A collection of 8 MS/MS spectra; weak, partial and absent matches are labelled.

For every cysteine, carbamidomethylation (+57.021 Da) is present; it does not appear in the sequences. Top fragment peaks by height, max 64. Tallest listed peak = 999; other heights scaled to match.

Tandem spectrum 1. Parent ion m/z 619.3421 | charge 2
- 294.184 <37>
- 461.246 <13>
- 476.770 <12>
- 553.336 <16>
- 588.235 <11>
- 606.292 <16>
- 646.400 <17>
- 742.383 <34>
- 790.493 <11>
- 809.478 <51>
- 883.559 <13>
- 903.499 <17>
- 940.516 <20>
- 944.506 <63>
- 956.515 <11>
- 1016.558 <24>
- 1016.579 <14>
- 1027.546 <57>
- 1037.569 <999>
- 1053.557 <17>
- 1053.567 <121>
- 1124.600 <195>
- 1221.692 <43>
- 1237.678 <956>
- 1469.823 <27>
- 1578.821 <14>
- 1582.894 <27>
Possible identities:
  LPAK(hib)AVYDFK - 0.40
  something else - 0.60
Assignments: 294.184 y2, 742.383 y6, 956.515 y7, 1027.546 y8, 1124.600 y9, 944.506 b8

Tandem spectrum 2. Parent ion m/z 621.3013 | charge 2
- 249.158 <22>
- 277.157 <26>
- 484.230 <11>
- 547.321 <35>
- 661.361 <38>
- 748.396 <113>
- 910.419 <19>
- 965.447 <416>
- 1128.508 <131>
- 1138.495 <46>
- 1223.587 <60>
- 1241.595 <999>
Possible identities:
  LYGCSNK(hib)TGR - 0.90
Error: +0.8 ppm
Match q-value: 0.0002
Protein match: Scinderin (Scin, Q60604)
Residues: 616-625
Assignments: 547.321 y4, 661.361 y5, 748.396 y6, 965.447 y8, 1128.508 y9, 277.157 b2, 249.158 a2, 1241.595 parent

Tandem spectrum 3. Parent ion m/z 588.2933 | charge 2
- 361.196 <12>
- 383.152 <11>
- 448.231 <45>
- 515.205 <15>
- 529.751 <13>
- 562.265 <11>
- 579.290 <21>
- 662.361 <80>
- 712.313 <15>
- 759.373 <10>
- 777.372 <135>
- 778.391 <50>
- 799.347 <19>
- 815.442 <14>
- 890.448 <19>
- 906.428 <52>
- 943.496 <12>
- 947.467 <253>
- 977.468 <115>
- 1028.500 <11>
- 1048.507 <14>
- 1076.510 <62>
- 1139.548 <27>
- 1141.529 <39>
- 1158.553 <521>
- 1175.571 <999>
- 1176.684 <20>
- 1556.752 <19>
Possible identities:
  VEGLDK(hib)DGEK - 0.25
  VEGLDKDGEK(hib) - 0.15
  something else - 0.60
Positional isomers that this scan does not fully resolve.
Assignments (best match): 777.372 y6, 890.448 y7, 947.467 y8, 1076.510 y9, 529.751 y9-H2O^2+, 579.290 parent-H2O^2+

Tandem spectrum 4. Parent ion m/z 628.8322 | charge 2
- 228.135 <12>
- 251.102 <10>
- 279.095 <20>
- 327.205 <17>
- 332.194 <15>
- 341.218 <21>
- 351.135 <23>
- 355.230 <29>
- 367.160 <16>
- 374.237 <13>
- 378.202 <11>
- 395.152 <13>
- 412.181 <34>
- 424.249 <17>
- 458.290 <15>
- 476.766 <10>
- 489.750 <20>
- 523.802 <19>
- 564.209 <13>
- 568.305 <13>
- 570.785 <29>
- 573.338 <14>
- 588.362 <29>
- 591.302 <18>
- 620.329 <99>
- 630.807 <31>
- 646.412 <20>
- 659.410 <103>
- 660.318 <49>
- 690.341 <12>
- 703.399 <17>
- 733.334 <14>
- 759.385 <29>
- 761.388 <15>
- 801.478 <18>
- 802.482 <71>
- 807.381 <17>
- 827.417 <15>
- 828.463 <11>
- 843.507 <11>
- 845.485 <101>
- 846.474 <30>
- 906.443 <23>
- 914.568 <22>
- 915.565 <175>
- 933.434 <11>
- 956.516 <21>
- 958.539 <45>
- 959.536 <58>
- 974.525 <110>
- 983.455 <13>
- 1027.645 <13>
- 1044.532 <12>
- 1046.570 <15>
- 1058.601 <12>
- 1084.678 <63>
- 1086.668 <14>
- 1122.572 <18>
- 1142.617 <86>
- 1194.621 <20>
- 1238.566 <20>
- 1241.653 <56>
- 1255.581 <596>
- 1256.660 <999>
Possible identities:
  NPAEWAK(hib)NLK - 0.85
  something else - 0.15
Error: -5.0 ppm
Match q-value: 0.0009
Assignments: 374.237 y3, 588.362 y4, 659.410 y5, 845.485 y6, 974.525 y7, 1142.617 y9, 412.181 b4, 828.463 y6-NH3, 956.516 y7-H2O, 395.152 b4-NH3, 1256.660 parent

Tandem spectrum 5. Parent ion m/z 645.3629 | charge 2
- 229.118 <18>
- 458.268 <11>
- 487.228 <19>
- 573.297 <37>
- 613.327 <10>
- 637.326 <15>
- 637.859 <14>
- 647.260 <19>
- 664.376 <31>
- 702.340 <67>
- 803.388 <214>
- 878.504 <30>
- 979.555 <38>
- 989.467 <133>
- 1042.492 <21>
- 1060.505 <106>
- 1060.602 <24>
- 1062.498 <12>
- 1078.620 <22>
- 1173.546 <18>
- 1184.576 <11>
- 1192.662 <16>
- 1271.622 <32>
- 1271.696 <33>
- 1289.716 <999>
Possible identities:
  PNVTK(hib)TLQFR - 0.40
  something else - 0.60
Assignments: 664.376 y5, 878.504 y6, 979.555 y7, 1078.620 y8, 1192.662 y9, 1060.602 y8-H2O, 1289.716 parent

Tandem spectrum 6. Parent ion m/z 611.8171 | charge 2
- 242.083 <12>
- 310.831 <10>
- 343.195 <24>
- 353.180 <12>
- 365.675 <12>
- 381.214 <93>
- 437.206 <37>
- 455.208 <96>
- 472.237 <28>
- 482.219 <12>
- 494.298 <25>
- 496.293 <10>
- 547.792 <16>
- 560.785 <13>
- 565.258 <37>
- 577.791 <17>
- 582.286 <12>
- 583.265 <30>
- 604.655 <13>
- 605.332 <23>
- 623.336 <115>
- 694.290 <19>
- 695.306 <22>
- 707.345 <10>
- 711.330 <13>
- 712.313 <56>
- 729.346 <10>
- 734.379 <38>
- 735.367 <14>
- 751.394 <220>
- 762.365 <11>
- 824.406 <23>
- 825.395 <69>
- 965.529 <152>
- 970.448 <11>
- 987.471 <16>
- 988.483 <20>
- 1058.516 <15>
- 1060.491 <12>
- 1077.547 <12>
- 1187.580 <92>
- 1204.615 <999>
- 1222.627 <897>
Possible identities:
  QEK(hib)QELYAK - 0.90
Error: -3.7 ppm
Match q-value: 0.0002
Protein match: Golgb1 protein (Golgb1, B2RWW2)
Residues: 1630-1638
Assignments: 381.214 y3, 494.298 y4, 623.336 y5, 751.394 y6, 965.529 y7, 547.792 y8^2+, 472.237 b3, 729.346 b5, 605.332 y5-H2O, 734.379 y6-NH3, 1077.547 y8-NH3, 455.208 b3-NH3, 582.286 b4-H2O, 583.265 b4-NH3, 711.330 b5-H2O, 712.313 b5-NH3, 824.406 b6-H2O, 825.395 b6-NH3, 987.471 b7-H2O, 1058.516 b8-H2O, 1222.627 parent

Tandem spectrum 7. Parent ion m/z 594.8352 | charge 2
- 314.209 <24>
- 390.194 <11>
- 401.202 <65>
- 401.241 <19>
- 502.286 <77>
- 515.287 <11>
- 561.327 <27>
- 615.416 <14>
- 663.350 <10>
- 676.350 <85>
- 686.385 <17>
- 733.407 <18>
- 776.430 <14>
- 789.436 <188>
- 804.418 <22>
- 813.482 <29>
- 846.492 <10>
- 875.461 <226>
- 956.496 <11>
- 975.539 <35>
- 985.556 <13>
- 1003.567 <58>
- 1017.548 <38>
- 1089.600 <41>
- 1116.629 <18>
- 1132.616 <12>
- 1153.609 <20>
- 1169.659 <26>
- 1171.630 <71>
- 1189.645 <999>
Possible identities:
  VK(hib)SWVIDQK - 0.65
  something else - 0.35
Assignments: 390.194 y3, 875.461 y7, 1089.600 y8, 314.209 b2, 401.241 b3, 686.385 b5

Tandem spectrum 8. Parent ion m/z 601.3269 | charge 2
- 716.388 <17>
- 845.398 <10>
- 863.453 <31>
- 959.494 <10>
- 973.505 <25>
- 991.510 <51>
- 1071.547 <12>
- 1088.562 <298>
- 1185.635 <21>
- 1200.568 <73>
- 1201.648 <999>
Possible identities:
  LPQFK(hib)EEPK - 0.85
  something else - 0.15
Error: +0.2 ppm
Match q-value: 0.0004
Protein match: Golgi-specific brefeldin A-resistance guanine nucleotide exchange factor 1 (Gbf1, Q6DFZ1)
Residues: 196-204
Assignments: 716.388 y5, 863.453 y6, 991.510 y7, 1088.562 y8, 973.505 y7-H2O, 1071.547 y8-NH3, 1201.648 parent, 845.398 internal-PQFK(hib)EE

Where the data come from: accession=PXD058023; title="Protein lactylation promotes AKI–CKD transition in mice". This one is from Mus musculus. Peptides were produced with trypsin as the protease. Acquisition instrument: timsTOF Pro. Note that fragments of known charge are reported as if singly charged.